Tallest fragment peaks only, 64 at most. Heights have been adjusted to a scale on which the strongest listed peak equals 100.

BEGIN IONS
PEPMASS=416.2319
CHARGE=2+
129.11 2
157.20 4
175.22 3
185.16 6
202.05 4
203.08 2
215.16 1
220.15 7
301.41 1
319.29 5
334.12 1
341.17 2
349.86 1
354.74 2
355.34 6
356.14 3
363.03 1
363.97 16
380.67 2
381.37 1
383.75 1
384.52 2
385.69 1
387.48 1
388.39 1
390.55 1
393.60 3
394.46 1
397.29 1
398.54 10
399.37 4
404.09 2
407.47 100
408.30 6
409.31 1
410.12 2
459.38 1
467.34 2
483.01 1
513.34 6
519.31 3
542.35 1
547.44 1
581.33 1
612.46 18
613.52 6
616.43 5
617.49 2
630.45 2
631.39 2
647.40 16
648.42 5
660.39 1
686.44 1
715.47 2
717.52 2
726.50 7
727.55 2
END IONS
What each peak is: 407.47 = prec-H2O(2+), 612.46 = b6, 647.40 = y6, 363.97 = b7(2+), 726.50 = b7, 220.15 = y2, 513.34 = b5, 613.52 = b6 13C, 185.16 = b2, 648.42 = y6 13C, 319.29 = y3, 157.20 = a2, 202.05 = y2-H2O, 519.31 = y5, 727.55 = b7 13C
First choice: ALKEAVNS (prob. 99%)
Modifications: none
Monoisotopic mass: 830.4498 Da
Mass error: -0.6 ppm
Share of listed intensity explained: 70%
Bonds covered: 5 of 7
Neutral mass: 830.449 Da
Order not shown by the fragments: A1-L2, E4-A5

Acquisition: Organisms in this study: Bathymodiolus thermophilus and Bathymodiolus azoricus. Experimental condition: material: gill tissue. Digestion protease: trypsin. Fragments were measured at unit resolution, so match them within 0.5 m/z.